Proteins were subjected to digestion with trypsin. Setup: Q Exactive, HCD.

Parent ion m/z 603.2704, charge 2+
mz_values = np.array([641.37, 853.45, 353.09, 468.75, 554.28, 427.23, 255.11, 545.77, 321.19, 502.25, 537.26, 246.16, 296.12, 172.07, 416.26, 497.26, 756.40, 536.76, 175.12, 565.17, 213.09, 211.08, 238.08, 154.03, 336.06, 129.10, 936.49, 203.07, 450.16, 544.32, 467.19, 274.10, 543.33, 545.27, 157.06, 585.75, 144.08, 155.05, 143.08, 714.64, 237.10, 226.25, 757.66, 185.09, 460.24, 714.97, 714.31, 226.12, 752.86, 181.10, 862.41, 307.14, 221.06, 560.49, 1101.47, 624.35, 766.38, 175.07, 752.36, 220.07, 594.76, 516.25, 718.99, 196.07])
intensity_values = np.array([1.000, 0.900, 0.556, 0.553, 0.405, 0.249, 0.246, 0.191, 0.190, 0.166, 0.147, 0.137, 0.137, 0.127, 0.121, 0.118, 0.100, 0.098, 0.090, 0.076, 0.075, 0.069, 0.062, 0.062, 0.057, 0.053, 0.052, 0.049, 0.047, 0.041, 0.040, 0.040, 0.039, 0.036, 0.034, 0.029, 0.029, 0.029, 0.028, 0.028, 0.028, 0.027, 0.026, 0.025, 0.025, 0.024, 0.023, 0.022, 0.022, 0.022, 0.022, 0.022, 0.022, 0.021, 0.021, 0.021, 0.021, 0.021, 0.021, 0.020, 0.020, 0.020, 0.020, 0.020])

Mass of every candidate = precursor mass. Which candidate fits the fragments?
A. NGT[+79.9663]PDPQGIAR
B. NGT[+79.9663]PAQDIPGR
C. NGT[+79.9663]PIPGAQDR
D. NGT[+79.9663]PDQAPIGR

Result: A, NGT[+79.9663]PDPQGIAR.

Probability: 0.99
Ions assigned: 641.37 y6+ | 853.45 y8+ | 353.09 b3+ | 468.75 y9-H3PO4++ | 554.28 prec-H3PO4++ | 427.23 y8++ | 255.11 b3-H3PO4+ | 321.19 y6++ | 246.16 y2+ | 172.07 b2+ | 416.26 y4+ | 497.26 y10-H3PO4++ | 756.40 y7+ | 175.12 y1+ | 565.17 b5+ | 213.09 internal-PD | 336.06 b3-NH3+ | 936.49 y9-H3PO4+ | 544.32 y5+ | 467.19 b5-H3PO4+ | 144.08 a2+ | 155.05 b2-NH3+ | 185.09 internal-PD-CO | 226.12 internal-PQ | 862.41 b9-H3PO4+ | 624.35 y6-NH3+ | 594.76 prec-NH3++